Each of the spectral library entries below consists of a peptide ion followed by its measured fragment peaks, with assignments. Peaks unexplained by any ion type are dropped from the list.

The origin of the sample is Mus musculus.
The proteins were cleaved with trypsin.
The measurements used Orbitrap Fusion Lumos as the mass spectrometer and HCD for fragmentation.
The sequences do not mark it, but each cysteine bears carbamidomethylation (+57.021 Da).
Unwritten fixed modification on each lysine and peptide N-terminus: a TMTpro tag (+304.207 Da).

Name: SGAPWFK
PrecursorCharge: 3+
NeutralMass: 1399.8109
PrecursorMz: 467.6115
masses: [520.306,451.320,120.081,598.389,492.311,449.268,284.140,305.215,256.145,159.092,775.443,784.468,803.439,392.247,617.359,299.698,431.258,384.225,502.295,421.273]
heights: [100,58,50,42,29,25,11,10,8,8,7,7,6,5,3,2,2,2,2,1]
ion: ["b(3)","y(1)","immonium F","y(2)","a(3)","b(2)","int. PW","tag ion","int. PW-CO","immonium W","a(5)","y(3)","b(5)","b(1)","b(4)","y(2)++","b(2)-H2O","y(3)-NH3++","b(3)-H2O","a(2)"]
Est. probability: 0.99